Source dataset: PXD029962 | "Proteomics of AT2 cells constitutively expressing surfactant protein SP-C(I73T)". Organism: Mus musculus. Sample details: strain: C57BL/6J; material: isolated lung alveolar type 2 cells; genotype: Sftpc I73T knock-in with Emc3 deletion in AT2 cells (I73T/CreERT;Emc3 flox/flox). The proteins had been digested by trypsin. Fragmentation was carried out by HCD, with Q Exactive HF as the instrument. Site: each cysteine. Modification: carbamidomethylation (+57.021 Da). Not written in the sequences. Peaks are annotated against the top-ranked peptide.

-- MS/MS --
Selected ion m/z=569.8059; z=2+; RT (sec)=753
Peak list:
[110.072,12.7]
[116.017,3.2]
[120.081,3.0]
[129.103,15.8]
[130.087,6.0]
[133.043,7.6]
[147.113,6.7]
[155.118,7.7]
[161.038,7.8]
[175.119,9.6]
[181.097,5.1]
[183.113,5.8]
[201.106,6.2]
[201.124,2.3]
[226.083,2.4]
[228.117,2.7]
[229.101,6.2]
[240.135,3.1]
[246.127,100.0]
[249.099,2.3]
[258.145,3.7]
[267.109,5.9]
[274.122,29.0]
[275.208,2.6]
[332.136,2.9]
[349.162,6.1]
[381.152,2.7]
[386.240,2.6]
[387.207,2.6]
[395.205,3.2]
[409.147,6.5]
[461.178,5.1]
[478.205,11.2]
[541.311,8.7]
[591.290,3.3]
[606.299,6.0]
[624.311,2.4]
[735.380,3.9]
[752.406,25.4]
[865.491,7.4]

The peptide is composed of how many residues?
9 residues in total.

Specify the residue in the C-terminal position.
Lysine, symbol K.

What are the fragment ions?
- 147.113: y1+
- 275.208: y2+
- 541.311: y4+
- 752.406: y6+
- 865.491: y7+
- 274.122: b2+
- 387.207: b3+
- 129.103: y1-H2O+
- 130.087: y1-NH3+
- 386.240: y3-H2O+
- 735.380: y6-NH3+
- 133.043: a1+
- 246.127: a2+
- 240.135: EK-H2O internal
- 249.099: HE-H2O internal
- 258.145: EK internal
- 267.109: HE internal
- 349.162: PNH internal
- 381.152: NHE internal
- 395.205: HEK internal
- 478.205: PNHE internal
- 606.299: PNHEK internal
- 110.072: immonium H

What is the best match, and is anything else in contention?
1) CIIPNHEKK | 99%

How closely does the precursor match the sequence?
Referenced to the computed m/z of 569.8055, the error is +0.7 ppm.

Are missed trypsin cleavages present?
1: after K8.

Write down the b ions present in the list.
b2 and b3.